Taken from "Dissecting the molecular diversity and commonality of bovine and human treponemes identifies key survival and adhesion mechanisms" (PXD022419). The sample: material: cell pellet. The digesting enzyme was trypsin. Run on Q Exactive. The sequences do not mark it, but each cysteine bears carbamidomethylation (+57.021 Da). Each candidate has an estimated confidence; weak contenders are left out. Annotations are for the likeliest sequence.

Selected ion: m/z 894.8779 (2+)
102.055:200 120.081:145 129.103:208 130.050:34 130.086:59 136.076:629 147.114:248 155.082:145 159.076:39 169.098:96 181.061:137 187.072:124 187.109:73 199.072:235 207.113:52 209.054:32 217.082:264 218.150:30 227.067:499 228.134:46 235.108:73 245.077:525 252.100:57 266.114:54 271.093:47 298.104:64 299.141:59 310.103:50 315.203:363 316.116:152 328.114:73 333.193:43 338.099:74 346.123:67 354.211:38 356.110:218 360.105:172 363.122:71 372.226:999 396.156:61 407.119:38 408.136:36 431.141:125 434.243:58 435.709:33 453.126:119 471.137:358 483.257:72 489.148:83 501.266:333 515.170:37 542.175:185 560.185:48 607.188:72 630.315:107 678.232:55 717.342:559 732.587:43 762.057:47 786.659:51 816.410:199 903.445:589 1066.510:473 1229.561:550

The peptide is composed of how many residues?
Number of residues: 16.

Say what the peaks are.
102.06 is a1, 129.10 is y1-18, 130.09 is y1-17, 136.08 is imm. Y, 147.11 is y1, 155.08 is int. GP, 159.08 is int. DA-28, 169.10 is int. PA, 187.07 is int. DA, 187.11 is int. SV, 207.11 is int. AY-28, 217.08 is a2, 218.15 is y2, 227.07 is b2-18, 235.11 is int. AY, 245.08 is b2, 298.10 is int. EDA-18, 315.20 is y3, 316.12 is int. EDA, 346.12 is a3, 356.11 is b3-18, 360.11 is int. DED, 372.23 is y4, 431.14 is int. DEDA, 471.14 is b4-18, 483.26 is y5-18, 489.15 is b4, 501.27 is y5, 542.18 is b5-18, 560.19 is b5, 630.32 is y6, 717.34 is y7, 816.41 is y8, 903.45 is y9, 1066.51 is y10, 1229.56 is y11

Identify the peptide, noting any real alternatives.
EDEDAYYSVSEEGPAK [confident]

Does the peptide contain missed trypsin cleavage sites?
It has none.

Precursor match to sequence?
Compared with the calculated m/z (894.8760), the error amounts to +2.2 ppm.

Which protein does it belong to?
Cadherin domain-containing protein (HMPREF9195_00103, A0AA87THL0, Treponema medium), residues 174 to 189.

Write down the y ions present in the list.
y1, y2, y3, y4, y5, y6, y7, y8, y9, y10 and y11.